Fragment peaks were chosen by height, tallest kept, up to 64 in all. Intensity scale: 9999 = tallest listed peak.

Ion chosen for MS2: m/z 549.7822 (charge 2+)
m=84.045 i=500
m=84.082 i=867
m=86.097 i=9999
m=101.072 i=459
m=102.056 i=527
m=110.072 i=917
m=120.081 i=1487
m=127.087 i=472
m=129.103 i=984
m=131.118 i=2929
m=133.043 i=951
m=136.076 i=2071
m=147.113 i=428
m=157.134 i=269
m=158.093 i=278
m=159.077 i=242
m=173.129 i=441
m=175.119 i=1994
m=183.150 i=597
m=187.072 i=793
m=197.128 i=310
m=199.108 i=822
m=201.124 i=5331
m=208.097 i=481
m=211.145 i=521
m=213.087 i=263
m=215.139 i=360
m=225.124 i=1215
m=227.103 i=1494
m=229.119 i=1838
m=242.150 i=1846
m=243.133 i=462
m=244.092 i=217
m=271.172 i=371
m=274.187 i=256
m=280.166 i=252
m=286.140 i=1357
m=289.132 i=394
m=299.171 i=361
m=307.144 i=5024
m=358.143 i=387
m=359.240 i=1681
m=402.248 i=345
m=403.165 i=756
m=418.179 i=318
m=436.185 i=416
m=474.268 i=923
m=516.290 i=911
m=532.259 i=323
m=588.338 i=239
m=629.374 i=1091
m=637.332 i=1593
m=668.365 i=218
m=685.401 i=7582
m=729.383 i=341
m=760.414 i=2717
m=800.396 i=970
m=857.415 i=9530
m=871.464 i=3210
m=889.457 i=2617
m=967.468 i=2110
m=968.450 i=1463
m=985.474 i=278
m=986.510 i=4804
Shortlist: {"LQGYYDALR": "99%"}
Calculated monoisotopic mass: 1097.5506 Da
Intensity explained: 39%
Bond coverage: 7 of 8
Order taken from the database: A7-L8
Assignments:
175.12 → y(1)
359.24 → y(3)
474.27 → y(4)
637.33 → y(5)
800.40 → y(6)
857.42 → y(7)
985.47 → y(8)
242.15 → b(2)
299.17 → b(3)
158.09 → y(1)-NH3
967.47 → y(8)-H2O
968.45 → y(8)-NH3
225.12 → b(2)-NH3
84.05 → imm(Q-NH3)
86.10 → imm(L/I)
101.07 → imm(Q)
136.08 → imm(Y)

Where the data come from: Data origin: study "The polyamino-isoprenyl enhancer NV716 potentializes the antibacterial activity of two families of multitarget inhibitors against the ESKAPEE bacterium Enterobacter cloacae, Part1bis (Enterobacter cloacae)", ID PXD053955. Source species: Enterobacter cloacae. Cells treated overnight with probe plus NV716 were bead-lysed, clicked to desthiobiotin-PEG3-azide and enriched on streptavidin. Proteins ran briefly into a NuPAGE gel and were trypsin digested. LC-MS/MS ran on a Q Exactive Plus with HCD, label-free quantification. Sample details: strain: ATCC 23355; material: cell lysate; extract: streptavidin enrichment of click-labelled proteins. enzyme=trypsin. MS used: Q Exactive Plus. These are deconvoluted peaks, so an ion of higher charge, the precursor included, can appear at its 1+ m/z.